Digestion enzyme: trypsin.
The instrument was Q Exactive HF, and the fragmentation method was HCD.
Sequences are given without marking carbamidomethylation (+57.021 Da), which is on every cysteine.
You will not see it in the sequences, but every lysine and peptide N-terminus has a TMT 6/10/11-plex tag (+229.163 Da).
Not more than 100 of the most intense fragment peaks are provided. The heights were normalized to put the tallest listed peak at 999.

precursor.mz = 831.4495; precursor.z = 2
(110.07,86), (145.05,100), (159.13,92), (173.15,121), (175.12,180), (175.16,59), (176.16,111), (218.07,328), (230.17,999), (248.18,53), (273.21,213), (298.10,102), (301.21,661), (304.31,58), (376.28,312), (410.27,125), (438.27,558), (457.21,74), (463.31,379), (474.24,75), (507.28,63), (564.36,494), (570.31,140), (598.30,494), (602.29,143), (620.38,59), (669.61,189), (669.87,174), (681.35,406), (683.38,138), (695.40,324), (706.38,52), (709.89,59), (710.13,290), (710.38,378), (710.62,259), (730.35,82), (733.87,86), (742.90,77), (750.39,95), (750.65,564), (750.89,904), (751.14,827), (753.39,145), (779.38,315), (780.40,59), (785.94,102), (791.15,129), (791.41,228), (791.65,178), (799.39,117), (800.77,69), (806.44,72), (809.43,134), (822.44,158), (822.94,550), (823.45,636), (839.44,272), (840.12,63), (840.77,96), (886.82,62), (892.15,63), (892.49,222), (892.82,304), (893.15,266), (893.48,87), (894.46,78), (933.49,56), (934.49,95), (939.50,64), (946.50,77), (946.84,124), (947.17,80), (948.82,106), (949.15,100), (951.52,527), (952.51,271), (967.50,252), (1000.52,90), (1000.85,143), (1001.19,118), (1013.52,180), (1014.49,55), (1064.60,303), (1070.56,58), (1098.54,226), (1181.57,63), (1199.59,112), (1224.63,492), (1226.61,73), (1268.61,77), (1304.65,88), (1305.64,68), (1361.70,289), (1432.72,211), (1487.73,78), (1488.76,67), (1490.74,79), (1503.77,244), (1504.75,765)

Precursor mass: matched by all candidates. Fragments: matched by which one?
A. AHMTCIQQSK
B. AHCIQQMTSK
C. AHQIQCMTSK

B; AHCIQQMTSK. Matched ions (b and y): 8 for A, 16 for B and 12 for C.

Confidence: firm
Peak identities: 376.28 -> y1, 463.31 -> y2, 564.36 -> y3, 695.40 -> y4, 951.52 -> y6, 1064.60 -> y7, 1224.63 -> y8, 1361.70 -> y9, 681.35 -> y9 2+, 301.21 -> b1, 438.27 -> b2, 598.30 -> b3, 839.44 -> b5, 967.50 -> b6, 1098.54 -> b7, 1199.59 -> b8, 806.44 -> y5-NH3, 934.49 -> y6-NH3, 1181.57 -> b8-H2O, 1268.61 -> b9-H2O, 273.21 -> a1, 410.27 -> a2, 570.31 -> a3, 939.50 -> a6, 822.44 -> p-H2O 2+, 822.94 -> p-NH3 2+, 110.07 -> imm H, 230.17 -> whole tag, 823.45 -> p-NH3 2+ isotope